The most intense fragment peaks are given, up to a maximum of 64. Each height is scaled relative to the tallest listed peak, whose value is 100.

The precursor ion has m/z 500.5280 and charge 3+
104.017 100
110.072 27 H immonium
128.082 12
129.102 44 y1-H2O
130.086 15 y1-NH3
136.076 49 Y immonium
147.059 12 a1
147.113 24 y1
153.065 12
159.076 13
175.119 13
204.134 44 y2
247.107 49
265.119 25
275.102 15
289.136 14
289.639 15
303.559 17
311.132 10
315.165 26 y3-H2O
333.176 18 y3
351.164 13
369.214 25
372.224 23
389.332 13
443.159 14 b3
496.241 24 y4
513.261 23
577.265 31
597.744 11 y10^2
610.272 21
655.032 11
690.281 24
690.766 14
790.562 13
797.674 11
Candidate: C[+71.0371]MHC[+71.0371]SGENYEGK [secure]
Mods: propionamide on C1 and propionamide on C4 | Calculated mass: 1498.5639 Da | Intensity explained: 37% | Protein match: Plasminogen (PLG, P06868) | Protein positions: 192-203 | Residues the ladder does not order: C1-M2, C4-N8

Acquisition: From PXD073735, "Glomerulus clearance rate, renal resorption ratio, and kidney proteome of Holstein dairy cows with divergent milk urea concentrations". The sample was prepared from Bos taurus. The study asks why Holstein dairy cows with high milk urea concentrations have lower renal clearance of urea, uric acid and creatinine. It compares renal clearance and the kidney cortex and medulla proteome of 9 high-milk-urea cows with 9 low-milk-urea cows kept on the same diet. Cleavage enzyme: trypsin. Run on Q Exactive HF.